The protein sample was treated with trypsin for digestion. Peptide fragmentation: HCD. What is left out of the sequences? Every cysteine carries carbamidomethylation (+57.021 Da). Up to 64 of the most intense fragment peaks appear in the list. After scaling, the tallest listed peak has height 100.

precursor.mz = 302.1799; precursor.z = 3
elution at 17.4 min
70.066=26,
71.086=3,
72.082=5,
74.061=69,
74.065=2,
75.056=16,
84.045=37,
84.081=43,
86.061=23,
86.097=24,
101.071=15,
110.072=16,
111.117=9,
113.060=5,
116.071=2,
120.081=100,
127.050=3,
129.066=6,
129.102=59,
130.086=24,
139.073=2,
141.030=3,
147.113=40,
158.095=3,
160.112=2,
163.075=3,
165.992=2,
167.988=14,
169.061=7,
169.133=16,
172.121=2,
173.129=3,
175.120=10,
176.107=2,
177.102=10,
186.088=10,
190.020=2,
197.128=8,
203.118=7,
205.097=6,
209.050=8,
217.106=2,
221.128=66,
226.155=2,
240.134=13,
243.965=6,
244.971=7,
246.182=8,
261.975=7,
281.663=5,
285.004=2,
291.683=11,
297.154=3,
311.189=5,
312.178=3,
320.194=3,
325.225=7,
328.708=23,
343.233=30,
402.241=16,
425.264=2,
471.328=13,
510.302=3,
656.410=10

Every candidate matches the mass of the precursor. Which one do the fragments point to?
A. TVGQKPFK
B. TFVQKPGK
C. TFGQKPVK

The answer is TFGQKPVK, option C. The b and y ion matches total 3 for A, 5 for B and 9 for C.

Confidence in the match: very strong, 99%
Fragment annotation: imm(P) = 70.066, imm(V) = 72.082, y1++ = 74.061, imm(Q-NH3) = 84.045, imm(K-NH3) = 84.081, imm(Q) = 101.071, imm(F) = 120.081, y1-H2O+ = 129.102, y1-NH3+ = 130.086, y1+ = 147.113, internal PV-CO = 169.133, y3++ = 172.121, internal FG-CO = 177.102, internal GQ = 186.088, internal PV = 197.128, internal FG = 205.097, a2+ = 221.128, internal KP = 226.155, y2+ = 246.182, y5-NH3++ = 291.683, y6-NH3++ = 320.194, y3-H2O+ = 325.225, y6++ = 328.708, y3+ = 343.233, y7++ = 402.241, y4+ = 471.328, y6+ = 656.410